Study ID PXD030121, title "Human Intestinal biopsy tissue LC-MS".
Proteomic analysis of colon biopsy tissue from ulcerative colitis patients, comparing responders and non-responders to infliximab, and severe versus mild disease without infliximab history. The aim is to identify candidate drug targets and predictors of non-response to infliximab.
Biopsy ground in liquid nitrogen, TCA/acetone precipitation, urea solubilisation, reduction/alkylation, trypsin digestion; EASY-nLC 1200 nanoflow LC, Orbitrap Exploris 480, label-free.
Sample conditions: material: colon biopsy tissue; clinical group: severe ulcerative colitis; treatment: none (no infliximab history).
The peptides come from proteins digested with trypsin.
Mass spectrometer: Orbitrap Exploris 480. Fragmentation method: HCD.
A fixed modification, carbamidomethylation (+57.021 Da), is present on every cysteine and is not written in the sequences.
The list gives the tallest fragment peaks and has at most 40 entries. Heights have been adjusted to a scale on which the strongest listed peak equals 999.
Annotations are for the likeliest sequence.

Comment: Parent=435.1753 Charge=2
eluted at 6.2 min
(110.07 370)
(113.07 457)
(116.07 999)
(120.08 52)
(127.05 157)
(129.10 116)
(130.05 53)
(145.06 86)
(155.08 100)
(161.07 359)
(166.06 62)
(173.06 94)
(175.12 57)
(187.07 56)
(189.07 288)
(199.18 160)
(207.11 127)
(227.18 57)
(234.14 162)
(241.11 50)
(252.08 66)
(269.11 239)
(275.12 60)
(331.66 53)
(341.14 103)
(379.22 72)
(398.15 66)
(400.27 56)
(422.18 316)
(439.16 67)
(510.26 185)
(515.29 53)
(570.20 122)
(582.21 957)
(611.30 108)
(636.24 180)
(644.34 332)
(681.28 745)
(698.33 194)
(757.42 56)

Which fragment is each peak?
161.07 a2, 175.12 y1, 189.07 b2, 341.14 y5++, 398.15 y6-NH3++, 422.18 y3, 582.21 y4, 681.28 y5

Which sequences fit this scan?
GMVCSCR - 95%

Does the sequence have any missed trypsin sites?
No missed cleavages.